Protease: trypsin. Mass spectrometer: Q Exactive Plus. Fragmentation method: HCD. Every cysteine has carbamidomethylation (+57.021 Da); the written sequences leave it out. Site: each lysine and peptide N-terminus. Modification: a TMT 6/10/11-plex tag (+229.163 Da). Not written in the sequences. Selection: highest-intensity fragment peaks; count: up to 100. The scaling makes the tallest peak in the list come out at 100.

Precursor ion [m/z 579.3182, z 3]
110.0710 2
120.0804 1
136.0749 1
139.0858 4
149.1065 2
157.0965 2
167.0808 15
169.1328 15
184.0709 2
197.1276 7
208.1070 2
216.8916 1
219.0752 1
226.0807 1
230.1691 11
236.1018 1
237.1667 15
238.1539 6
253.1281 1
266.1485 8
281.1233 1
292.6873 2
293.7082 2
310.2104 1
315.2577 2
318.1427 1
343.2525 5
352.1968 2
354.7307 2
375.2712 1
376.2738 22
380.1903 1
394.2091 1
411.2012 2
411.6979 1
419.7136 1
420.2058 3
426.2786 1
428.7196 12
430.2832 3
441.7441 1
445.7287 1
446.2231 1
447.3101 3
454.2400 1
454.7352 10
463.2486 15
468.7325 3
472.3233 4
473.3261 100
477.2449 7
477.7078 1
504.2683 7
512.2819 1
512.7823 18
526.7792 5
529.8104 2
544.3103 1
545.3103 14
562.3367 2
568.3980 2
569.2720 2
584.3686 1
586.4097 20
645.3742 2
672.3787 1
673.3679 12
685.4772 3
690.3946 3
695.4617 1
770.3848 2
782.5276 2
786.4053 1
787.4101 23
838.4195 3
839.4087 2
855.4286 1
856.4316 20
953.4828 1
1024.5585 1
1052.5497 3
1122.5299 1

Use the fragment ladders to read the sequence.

Precursor (3+) at m/z 579.3182: neutral mass 1734.933 Da.

y ions: C-terminus first, starting mass water plus a proton (19.018):
y1 376.2738: +357.2560 = K(+229.16)
y2 473.3261: +97.0523 = P
y3 586.4097: +113.0836 = L/I
y4 685.4772: +99.0675 = V
y5 782.5276: +97.0504 = P
From the final y ion to the whole peptide (MH+): 953.41 = a gap that this step does not resolve

Beginning at a proton (1.007), read the b ions from the N-terminus:
b1 343.2525: +342.2452 = L/I with the terminal +229.16
b2 430.2832: +87.0307 = S
b3 545.3103: +115.0271 = D
b4 673.3679: +128.0576 = Q
b5 787.4101: +114.0422 = N

The complement of y 782.5276 lies 167.01 from b 787.4101: S(+79.97)

ISDQNS[Phospho]PVLPK is the matched peptide, and its calculated mass is 1734.932 Da. The mass differences alone cannot distinguish L from I.

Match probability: 99%
Annotated peaks: 376.27 y1 | 473.33 y2 | 237.17 y2++ | 586.41 y3 | 293.71 y3++ | 685.48 y4 | 782.53 y5 | 343.25 b1 | 430.28 b2 | 545.31 b3 | 673.37 b4 | 787.41 b5 | 568.40 y3-H2O | 426.28 y6-H3PO4++ | 770.38 b5-NH3 | 856.43 b6-H3PO4 | 953.48 b7-H3PO4 | 1052.55 b8-H3PO4 | 315.26 a1 | 645.37 a4 | 169.13 internal PV-CO | 197.13 internal PV | 310.21 internal PVL | 230.17 cleaved tag